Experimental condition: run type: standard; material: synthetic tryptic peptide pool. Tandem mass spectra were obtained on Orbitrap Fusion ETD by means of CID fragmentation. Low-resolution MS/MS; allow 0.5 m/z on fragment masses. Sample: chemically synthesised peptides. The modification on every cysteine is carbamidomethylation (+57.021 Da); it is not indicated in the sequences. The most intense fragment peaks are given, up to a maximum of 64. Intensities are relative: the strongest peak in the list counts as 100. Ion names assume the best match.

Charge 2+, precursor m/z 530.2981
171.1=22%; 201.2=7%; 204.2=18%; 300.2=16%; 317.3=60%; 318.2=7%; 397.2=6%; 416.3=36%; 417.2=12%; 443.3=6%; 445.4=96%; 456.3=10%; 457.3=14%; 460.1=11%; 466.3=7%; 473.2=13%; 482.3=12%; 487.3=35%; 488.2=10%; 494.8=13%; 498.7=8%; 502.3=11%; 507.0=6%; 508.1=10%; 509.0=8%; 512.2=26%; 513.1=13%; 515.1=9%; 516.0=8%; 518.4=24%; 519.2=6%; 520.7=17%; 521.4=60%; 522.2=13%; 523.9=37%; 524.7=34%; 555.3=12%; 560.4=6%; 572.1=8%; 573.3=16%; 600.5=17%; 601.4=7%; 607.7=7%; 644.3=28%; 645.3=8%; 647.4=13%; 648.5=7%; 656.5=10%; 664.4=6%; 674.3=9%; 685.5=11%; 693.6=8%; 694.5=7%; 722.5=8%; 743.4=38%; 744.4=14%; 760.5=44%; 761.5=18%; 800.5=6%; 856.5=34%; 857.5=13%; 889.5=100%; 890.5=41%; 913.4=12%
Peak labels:
m/z 204.2: y2
m/z 317.3: y3
m/z 416.3: y4
m/z 487.3: y5
m/z 600.5: y6
m/z 760.5: y7
m/z 889.5: y8
m/z 445.4: y8++
m/z 494.8: y9++
m/z 171.1: b2
m/z 300.2: b3
m/z 460.1: b4
m/z 573.3: b5
m/z 644.3: b6
m/z 743.4: b7
m/z 856.5: b8
m/z 913.4: b9
m/z 555.3: b5-H2O
m/z 521.4: precursor-H2O++
m/z 417.2: y4 isotope
m/z 488.2: y5 isotope
m/z 601.4: y6 isotope
m/z 645.3: b6 isotope
m/z 744.4: b7 isotope
m/z 761.5: y7 isotope
m/z 857.5: b8 isotope
m/z 890.5: y8 isotope
Top candidate: AVECIAVLGK (0.99)
Chemical formula: C46H82N12O14S | Share of listed intensity explained: 65% | Bond coverage: 9 of 9 | Measured neutral mass: 1058.582 Da | Specificity: one end was not made by the enzyme | Order not shown by the fragments: none